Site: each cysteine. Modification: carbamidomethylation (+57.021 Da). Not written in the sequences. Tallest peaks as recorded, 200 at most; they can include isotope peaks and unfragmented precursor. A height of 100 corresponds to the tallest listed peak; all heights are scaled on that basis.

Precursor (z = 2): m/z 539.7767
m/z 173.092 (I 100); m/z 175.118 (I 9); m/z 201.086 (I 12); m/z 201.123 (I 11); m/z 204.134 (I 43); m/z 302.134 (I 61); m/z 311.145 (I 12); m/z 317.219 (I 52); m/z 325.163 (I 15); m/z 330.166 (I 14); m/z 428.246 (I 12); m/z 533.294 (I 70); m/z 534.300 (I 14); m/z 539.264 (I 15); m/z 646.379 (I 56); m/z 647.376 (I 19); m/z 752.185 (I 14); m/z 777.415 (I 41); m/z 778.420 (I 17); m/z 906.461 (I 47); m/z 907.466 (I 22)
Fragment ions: [(173.092, "b2"), (533.294, "y5"), (302.134, "b3"), (646.379, "y6"), (317.219, "y3"), (906.461, "y8"), (204.134, "y2"), (777.415, "y7"), (907.466, "y8 iso1"), (778.420, "y7 iso1"), (330.166, "internal LSE"), (534.300, "y5 iso1"), (201.086, "internal AE"), (428.246, "y4-H2O"), (201.123, "internal LS")]
Possible identities: {"TAEMLSELGK": 0.99}
Error: +1.1 ppm
Share of listed intensity explained: 87%
Bond coverage: 6 of 9
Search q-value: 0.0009
Neutral mass: 1077.539 Da
Residues whose order the peaks leave open: T1-A2, S6-E7, G9-K10

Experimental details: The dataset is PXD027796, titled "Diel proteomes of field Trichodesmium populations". Conditions of this sample: organism: Trichodesmium; material: colonies of mixed morphology; setting: open ocean surface, subtropical Atlantic; extract: SDS protein extract, tryptic digest. Proteolysis: trypsin. Spectra from Q Exactive HF.